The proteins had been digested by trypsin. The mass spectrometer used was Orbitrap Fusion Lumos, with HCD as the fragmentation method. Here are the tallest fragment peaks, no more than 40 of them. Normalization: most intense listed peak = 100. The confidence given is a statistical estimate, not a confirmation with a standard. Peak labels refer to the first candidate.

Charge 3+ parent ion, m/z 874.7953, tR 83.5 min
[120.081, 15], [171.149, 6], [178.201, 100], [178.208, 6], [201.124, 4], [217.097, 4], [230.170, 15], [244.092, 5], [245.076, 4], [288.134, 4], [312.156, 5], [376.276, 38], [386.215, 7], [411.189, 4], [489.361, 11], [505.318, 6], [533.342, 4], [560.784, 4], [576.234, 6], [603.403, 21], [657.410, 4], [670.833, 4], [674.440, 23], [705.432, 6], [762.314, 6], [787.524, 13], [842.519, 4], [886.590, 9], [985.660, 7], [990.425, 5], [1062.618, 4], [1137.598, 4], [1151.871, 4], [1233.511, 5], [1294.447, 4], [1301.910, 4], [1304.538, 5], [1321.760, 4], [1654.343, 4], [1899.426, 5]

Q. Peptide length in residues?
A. It has 21 residues.

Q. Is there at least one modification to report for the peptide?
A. Yes; oxidation on M5 and a TMT 6/10/11-plex tag on K21.

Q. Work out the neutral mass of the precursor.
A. It is 2621.364 Da, since (m/z − 1.00728) × 3 gives that value.

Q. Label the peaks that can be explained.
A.
- y1 +K(+229.16), 376.276
- y2 +I, 489.361
- y3 +N, 603.403
- y4 +A, 674.440
- y5 +L, 787.524
- y6 +V, 886.590
- y7 +V, 985.660
- b2 +ED, 245.076
- b5 +IAM(+15.99), 576.234
- b6 +W, 762.314
- b8 +EV, 990.425
- b10 +NE, 1233.511
- b11 +A, 1304.538
- y4-NH3, 657.410
- b4-H2O, 411.189
- internal-NE, 244.092
- imm F, 120.081
- whole tag, 230.170

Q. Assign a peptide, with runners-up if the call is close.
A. EDIAM(+15.99)WEVNEAFSVVVLANIK(+229.16) - 98%

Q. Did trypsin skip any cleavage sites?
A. No missed cleavages.